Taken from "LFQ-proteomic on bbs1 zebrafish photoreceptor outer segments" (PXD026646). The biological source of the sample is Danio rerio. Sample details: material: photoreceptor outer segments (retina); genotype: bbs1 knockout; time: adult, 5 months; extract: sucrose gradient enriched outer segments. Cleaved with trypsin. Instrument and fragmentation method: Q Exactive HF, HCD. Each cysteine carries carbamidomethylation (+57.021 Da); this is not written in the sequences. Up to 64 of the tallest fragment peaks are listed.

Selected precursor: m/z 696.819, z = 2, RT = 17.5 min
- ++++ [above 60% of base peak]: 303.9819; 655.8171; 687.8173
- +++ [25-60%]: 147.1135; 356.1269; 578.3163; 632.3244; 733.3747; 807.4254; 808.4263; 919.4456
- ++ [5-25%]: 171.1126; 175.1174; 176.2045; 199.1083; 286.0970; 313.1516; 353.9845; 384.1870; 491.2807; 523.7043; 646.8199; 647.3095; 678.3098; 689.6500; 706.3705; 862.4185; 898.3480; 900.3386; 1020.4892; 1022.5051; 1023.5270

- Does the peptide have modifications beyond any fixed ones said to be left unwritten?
  The answer is yes: oxidation on M3.

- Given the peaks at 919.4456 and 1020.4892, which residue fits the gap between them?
  The gap amounts to 101.0436; the matching residue is threonine (T) at residue mass 101.0477.

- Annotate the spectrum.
  - 147.1135: y1 +K
- 632.3244: y6
- 733.3747: y7 +T
- 862.4185: y8 +E
- 919.4456: y9 +G
- 1020.4892: y10 +T
- 356.1269: b3-NH3
- 687.8173: prec-H2O++

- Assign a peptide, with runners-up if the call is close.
  QPM[Oxidation]TGETPTGTEK (confident)

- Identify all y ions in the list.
  y1, y6, y7, y8, y9 and y10.

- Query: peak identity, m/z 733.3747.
  For m/z 733.3747, the assignment is y7: the last 7 residues (TPTGTEK), charge 1+.

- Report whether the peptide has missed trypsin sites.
  Count: 0.

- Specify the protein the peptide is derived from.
  Solute carrier family 3 member 2a (slc3a2a, F1QSI9), residues 20 to 32.